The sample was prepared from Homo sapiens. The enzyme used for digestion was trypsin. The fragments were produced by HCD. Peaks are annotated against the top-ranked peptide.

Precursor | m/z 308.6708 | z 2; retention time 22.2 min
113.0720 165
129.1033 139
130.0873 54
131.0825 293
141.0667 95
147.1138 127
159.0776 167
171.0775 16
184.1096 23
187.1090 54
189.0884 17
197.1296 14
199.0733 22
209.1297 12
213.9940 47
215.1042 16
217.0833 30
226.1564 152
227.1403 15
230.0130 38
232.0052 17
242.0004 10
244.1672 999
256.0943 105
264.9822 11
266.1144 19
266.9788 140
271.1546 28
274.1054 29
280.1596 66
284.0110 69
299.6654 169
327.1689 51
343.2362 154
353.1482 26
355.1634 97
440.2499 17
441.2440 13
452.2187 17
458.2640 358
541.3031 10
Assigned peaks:
| m/z | ion |
|---|---|
| 147.1138 | y1 |
| 244.1672 | y2 |
| 343.2362 | y3 |
| 458.2640 | y4 |
| 280.1596 | y5 2+ |
| 159.0776 | b2 |
| 274.1054 | b3 |
| 129.1033 | y1-H2O |
| 130.0873 | y1-NH3 |
| 226.1564 | y2-H2O |
| 227.1403 | y2-NH3 |
| 440.2499 | y4-H2O |
| 541.3031 | y5-H2O |
| 271.1546 | y5-H2O 2+ |
| 141.0667 | b2-H2O |
| 256.0943 | b3-H2O |
| 355.1634 | b4-H2O |
| 452.2187 | b5-H2O |
| 131.0825 | a2 |
| 299.6654 | parent-H2O 2+ |
| 187.1090 | internal-DV-CO |
| 189.0884 | internal-TD-CO |
| 197.1296 | internal-VP |
| 199.0733 | internal-TD-H2O |
| 215.1042 | internal-DV |
| 217.0833 | internal-TD |
Sequences that fit:
#1 GTDVPK: 99%
PTMs: none | Chemical formula: C26H45N7O10 | Error: +6.9 ppm | Cleavages seen: 5 of 5 | Measured neutral mass: 615.327 Da | Residues the ladder does not order: none